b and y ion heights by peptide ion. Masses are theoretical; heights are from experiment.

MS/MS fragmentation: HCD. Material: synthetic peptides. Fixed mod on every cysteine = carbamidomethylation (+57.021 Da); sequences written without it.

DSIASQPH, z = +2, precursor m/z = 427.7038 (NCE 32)
156.077:23% y1
203.066:11% b2
253.130:100% y2
316.150:3% b3
381.188:2% y3
468.220:14% y4
539.257:37% y5
652.341:6% y6

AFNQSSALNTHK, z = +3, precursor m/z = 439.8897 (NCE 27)
147.113:10% y1
219.113:43% b2
250.135:2% y4^2
284.172:14% y2
306.677:9% y5^2
333.156:4% b3
342.195:8% y6^2
385.219:13% y3
385.711:11% y7^2
429.227:25% y8^2
461.214:3% b4
493.257:18% y9^2
499.262:41% y4
550.278:92% y10^2
612.346:34% y5
623.812:26% y11^2
635.278:3% b6
683.383:33% y6
706.315:1% b7
770.416:49% y7
857.448:100% y8
985.506:6% y9

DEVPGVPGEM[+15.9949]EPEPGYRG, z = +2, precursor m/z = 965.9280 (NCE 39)
232.140:4% y2
245.077:80% b2
344.145:13% b3
395.204:4% y3
452.225:5% y4
498.219:9% b5
549.278:100% y5
597.288:2% b6
667.788:13% y12^2
678.321:4% y6
775.373:79% y7
904.416:12% y8
1051.451:4% y9
1237.515:4% y11
1253.535:4% b12
1334.568:8% y12

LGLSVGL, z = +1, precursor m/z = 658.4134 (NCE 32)
132.102:11% y1
171.113:44% b2
189.123:81% y2
284.197:74% b3
288.192:41% y3
371.229:100% b4
375.224:37% y4
470.297:44% b5
488.308:11% y5
527.319:19% b6
545.329:7% y6

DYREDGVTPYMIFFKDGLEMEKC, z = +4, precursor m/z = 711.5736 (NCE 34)
179.048:100% y1
279.098:2% b2
307.143:51% y2
418.183:12% b7^2
435.199:7% b3
436.186:17% y3
468.707:39% b8^2
506.244:5% y12^3
517.233:16% b9^2
555.252:17% y9^2
564.241:10% b4
567.227:16% y4
598.765:6% b10^2
628.786:22% y10^2
636.630:23% y15^3
670.312:10% y16^3
679.268:24% b5
696.269:14% y5
702.320:51% y11^2
736.290:56% b6
758.862:35% y12^2
803.369:9% b20^3
824.383:38% y13^2
835.358:82% b7
866.375:13% y7
905.914:18% y14^2
936.406:53% b8
954.441:28% y15^2
981.402:19% y8
1109.497:14% y9
1196.522:9% b10
1256.565:8% y10
1327.562:3% b11
1403.633:4% y11

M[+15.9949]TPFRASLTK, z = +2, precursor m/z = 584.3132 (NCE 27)
147.113:40% y1
248.160:40% y2
249.090:40% b2
460.272:60% y8^2
919.536:100% y8
920.466:60% b8
1021.514:40% b9

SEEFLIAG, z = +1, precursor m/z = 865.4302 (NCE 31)
217.082:47% b2
260.160:3% y3
346.124:100% b3
493.193:74% b4
606.277:44% b5
719.361:4% b6